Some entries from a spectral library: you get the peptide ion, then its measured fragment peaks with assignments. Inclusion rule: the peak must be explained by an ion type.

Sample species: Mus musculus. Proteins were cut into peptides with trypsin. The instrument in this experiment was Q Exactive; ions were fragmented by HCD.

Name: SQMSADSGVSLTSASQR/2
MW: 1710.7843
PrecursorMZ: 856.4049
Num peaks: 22
159.077 6 internal SA
175.119 12 y1
216.098 100 b2
303.177 6 y2
347.138 14 b3
390.209 16 y3
405.144 7 internal MSAD
416.163 7 b4-18
461.248 6 y4
487.198 8 b5-18
548.279 21 y5
649.331 29 y6
762.401 9 y7
845.346 7 b9-18
849.443 75 y8
948.506 14 y9
1005.530 36 y10
1092.567 42 y11
1207.584 43 y12
1278.627 23 y13
1365.674 40 y14
1496.693 28 y15
Confidence: very high

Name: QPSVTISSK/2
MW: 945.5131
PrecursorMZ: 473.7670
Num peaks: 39
70.066 35 imm. P
72.081 30 imm. V
74.061 7 imm. T
84.045 12 imm. Q-17
84.081 28 imm. K-17
86.097 59 imm. L/I
101.071 12 a1
101.108 4 imm. K
129.103 34 y1-18
130.087 17 y1-17
147.113 38 y1
159.113 47 internal SV-28
173.129 4 internal VT-28
187.108 11 internal SV
187.144 8 internal TI-28
197.129 5 internal TI-18
201.124 7 internal VT
208.108 23 b2-18
209.092 34 b2-17
215.139 8 internal TI
216.135 7 y2-18
234.145 23 y2
270.145 7 internal SVT-18
288.156 6 internal SVT
296.124 8 b3-17
303.169 5 y3-18
321.177 45 y3
409.734 6 y8^2
434.262 15 y4
464.759 100 precursor-18^2
495.259 6 b5-18
496.241 6 b5-17
535.311 49 y5
608.339 4 b6-18
634.379 5 y6
695.371 5 b7-18
721.411 26 y7
782.409 6 b8-18
800.417 4 b8
Confidence: very high

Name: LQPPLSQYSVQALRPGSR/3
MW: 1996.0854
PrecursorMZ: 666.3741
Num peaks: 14
175.120 5 y1
225.124 8 b2-17
242.151 20 b2
308.197 2 internal PPL
416.226 4 y4
535.809 3 y10^2
553.638 11 y15^3
585.990 100 y16^3
617.342 3 y11^2
724.886 12 y13^2
781.429 6 y14^2
829.953 17 y15^2
869.471 3 y16-18^2
878.481 65 y16^2
Confidence: very high

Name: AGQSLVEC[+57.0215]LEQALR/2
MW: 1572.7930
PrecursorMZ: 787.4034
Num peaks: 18
175.119 27 y1
257.124 11 b3
288.204 11 y2
313.187 23 internal QAL
326.146 13 b4-18
344.157 14 b4
386.204 10 internal GQSL
439.233 12 b5-18
457.241 9 b5
487.303 11 y4
538.303 12 b6-18
616.344 10 y5
650.344 10 y11-18^2
889.464 54 y7
1018.499 100 y8
1117.565 80 y9
1317.685 16 y11
1318.694 22 y11 M+1
Confidence: very high